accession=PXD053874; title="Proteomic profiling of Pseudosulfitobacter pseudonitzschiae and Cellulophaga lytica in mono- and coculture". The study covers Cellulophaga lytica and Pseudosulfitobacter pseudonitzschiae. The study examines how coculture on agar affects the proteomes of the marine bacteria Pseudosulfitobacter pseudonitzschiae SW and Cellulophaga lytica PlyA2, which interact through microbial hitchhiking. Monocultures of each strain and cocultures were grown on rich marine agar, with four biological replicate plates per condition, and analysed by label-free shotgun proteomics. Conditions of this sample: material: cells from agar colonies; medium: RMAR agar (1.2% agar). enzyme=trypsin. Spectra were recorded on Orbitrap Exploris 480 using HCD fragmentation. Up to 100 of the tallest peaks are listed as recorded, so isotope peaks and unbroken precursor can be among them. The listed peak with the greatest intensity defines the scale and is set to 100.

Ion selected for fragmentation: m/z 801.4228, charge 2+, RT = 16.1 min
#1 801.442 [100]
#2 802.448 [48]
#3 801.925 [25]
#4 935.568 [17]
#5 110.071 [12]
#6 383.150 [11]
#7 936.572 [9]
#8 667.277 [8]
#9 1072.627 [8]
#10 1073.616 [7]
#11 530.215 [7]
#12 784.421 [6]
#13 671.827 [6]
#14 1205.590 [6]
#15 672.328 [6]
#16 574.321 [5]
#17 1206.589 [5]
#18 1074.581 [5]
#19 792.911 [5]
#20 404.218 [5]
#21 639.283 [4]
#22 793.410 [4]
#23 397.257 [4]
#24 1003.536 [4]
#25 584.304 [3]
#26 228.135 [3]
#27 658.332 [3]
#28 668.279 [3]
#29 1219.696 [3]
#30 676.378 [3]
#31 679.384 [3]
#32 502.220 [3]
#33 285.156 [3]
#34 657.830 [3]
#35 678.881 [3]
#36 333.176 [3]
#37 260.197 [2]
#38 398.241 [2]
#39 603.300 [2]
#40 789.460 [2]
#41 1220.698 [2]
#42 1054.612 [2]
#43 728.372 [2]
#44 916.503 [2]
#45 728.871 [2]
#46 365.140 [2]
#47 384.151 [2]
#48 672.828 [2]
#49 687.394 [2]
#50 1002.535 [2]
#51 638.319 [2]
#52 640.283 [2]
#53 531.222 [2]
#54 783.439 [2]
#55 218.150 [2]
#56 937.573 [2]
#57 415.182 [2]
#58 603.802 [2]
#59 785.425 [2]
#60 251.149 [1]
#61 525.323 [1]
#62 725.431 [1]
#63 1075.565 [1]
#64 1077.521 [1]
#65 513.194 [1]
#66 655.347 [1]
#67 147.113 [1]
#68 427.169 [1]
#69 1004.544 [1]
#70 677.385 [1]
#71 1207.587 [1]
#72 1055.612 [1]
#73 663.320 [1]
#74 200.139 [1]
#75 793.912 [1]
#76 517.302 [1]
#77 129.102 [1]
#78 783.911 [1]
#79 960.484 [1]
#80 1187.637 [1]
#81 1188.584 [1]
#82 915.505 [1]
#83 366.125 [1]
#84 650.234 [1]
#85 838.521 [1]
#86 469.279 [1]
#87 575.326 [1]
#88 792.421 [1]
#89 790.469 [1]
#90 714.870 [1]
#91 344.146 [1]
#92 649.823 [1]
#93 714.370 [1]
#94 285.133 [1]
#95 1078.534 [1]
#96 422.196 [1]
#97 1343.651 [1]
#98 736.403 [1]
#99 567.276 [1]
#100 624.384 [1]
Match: MNHFHPLTVQHIK (prob. 99%)
Mods: none; Calculated monoisotopic mass: 1600.8297 Da; Mass error: +0.9 ppm; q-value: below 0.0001; Residues the ladder does not order: M1-N2, V9-Q10
Fragment matches: y1 at 147.113, y2 at 260.197, y3 at 397.257, y5 at 624.384, y6 at 725.431, y7 at 838.521, y8 at 935.568, y9 at 1072.627, y10 at 1219.696, y11(2+) at 678.881, b3 at 383.150, b4 at 530.215, b5 at 667.277, b10 at 1205.590, b10(2+) at 603.300, b11(2+) at 671.827, b12(2+) at 728.372, y1-H2O at 129.102, y9-H2O at 1054.612, b3-H2O at 365.140, b3-NH3 at 366.125, b4-NH3 at 513.194, b11-NH3(2+) at 663.320, a4 at 502.220, a5 at 639.283, parent-H2O(2+) at 792.421, parent-NH3(2+) at 792.911, int. VQ-CO at 200.139, int. VQ at 228.135, int. HI at 251.149, int. HF at 285.133, int. HFH at 422.196, int. PLTVQH at 676.378, Imm-H at 110.071, b3 13C at 384.151, b4 13C at 531.222, b10(2+) 13C at 603.802, a5 13C at 640.283, b5 13C at 668.279, b11(2+) 13C at 672.328, b11(2+) 13C2 at 672.828, int. PLTVQH 13C at 677.385, y11(2+) 13C at 679.384, b12(2+) 13C at 728.871, parent-NH3(2+) 13C at 793.410, parent-NH3(2+) 13C2 at 793.912, y8 13C at 936.572, y8 13C2 at 937.573, y9-H2O 13C at 1055.612, b10 13C at 1206.589, b10 13C2 at 1207.587, y10 13C at 1220.698